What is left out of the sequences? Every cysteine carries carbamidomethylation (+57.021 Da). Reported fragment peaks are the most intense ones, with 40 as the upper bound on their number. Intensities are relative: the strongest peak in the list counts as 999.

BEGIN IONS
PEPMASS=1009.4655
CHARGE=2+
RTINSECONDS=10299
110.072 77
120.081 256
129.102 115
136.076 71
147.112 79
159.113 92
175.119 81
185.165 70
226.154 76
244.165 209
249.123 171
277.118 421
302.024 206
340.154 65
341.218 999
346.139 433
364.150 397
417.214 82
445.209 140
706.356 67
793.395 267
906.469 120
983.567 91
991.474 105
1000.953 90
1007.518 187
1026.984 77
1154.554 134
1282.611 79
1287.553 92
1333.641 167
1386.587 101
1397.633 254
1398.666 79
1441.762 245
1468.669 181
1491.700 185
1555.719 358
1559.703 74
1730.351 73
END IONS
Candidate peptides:
#1 FESVSADQM(ox)TLSW(diox)FPPK (prob. 0.85)
Modifications: oxidation on M9 and dioxidation on W13
Mass error: +1.3 ppm
Matched intensity: 76%
Bond coverage: 14 of 16
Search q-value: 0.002
Protein match: Titin (TTN, Q8WZ42)
Protein's organism: Homo sapiens
Precursor neutral mass: 2016.916 Da
Residues the ladder does not order: F1-E2, W13-F14
What each peak is: y1 (147.112) | y2 (244.165) | y3 (341.218) | y5 (706.356) | y6 (793.395) | y7 (906.469) | y8 (1007.518) | y9 (1154.554) | y10 (1282.611) | y11 (1397.633) | y12 (1468.669) | y13 (1555.719) | b2 (277.118) | b3 (364.150) | y1-H2O (129.102) | y2-H2O (226.154) | y11-CH4SO (1333.641) | y13-CH4SO (1491.700) | b3-H2O (346.139) | b4-H2O (445.209) | a2 (249.123) | precursor-NH3^2 (1000.953) | immonium F (120.081)

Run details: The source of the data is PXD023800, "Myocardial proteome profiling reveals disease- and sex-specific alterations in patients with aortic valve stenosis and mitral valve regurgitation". Biological source: Homo sapiens. Experimental condition: run type: pooled QC; method: Q Exactive HF-X, label-free data-dependent acquisition, unfractionated. Enzymatic digestion was performed using trypsin. Fragmentation: HCD.